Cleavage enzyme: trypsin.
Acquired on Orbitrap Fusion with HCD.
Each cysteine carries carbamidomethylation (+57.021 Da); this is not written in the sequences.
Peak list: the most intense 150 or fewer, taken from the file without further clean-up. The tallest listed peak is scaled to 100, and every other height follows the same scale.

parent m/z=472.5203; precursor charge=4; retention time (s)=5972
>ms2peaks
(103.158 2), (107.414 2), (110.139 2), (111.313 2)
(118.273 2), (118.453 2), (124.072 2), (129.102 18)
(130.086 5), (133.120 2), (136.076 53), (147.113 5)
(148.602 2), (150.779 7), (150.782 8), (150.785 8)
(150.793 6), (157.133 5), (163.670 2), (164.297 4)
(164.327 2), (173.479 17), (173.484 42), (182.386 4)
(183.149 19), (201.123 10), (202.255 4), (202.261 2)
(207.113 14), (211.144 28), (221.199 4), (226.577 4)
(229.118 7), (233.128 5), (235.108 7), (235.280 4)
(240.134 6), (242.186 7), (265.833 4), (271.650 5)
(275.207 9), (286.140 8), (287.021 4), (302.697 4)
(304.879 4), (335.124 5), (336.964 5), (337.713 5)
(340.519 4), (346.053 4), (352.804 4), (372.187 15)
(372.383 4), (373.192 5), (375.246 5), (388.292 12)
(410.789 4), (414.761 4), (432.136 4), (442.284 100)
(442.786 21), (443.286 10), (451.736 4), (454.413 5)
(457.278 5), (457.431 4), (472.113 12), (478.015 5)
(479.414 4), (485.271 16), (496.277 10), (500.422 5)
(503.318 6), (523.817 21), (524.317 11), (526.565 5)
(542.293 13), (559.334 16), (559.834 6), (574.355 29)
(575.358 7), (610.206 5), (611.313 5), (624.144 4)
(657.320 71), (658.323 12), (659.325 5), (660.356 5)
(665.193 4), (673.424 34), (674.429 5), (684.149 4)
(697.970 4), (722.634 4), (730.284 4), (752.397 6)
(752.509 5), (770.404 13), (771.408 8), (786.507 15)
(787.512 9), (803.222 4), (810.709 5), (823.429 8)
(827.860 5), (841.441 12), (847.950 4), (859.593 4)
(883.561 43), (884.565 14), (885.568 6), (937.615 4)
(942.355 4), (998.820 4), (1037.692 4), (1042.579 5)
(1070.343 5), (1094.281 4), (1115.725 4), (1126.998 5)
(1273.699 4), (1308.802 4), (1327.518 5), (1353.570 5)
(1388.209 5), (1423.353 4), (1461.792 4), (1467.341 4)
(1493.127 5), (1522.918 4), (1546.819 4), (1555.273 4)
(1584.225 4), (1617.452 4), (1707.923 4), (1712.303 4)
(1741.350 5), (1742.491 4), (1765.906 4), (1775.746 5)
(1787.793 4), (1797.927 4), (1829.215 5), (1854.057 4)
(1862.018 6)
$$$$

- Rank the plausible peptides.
  KEGGLGDLAYPLVADLKK
Confidence: near certain, 99%

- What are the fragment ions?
  y1 (147.113), y2 (275.207), y3 (388.292), y4 (503.318), y5 (574.355), y6 (673.424), y7 (786.507), y8 (883.561), y8++ (442.284), y9++ (523.817), y10++ (559.334), b4 (372.187), b5 (485.271), b6 (542.293), b6++ (271.650), b7 (657.320), b8 (770.404), b9 (841.441), y1-H2O (129.102), y1-NH3 (130.086), b2-H2O (240.134), b8-H2O (752.397), b9-H2O (823.429), a5 (457.278), internal-PL-CO (183.149), internal-DL-CO (201.123), internal-AY-CO (207.113), internal-PL (211.144), internal-DL (229.118), internal-AY (235.108), internal-LK (242.186), internal-LGD (286.140), internal-PLVAD (496.277), imm(Y) (136.076), b4 13C (373.192), y8++ 13C (442.786), y8++ 13C2 (443.286), y9++ 13C (524.317), y10++ 13C (559.834), y5 13C (575.358), b7 13C (658.323), b7 13C2 (659.325), y6 13C (674.429), b8 13C (771.408), y7 13C (787.512), y8 13C (884.565), y8 13C2 (885.568)

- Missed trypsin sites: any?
  The peptide has 2, after K1 and K17.

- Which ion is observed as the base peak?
  m/z 442.284: y8++, the last 8 residues (PLVADLKK), charge 2+.

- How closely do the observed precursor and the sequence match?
  A theoretical m/z of 472.5201 puts the error at +0.4 ppm.

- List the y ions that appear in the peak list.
  y1, y2, y3, y4, y5, y6, y7, y8, y9 and y10.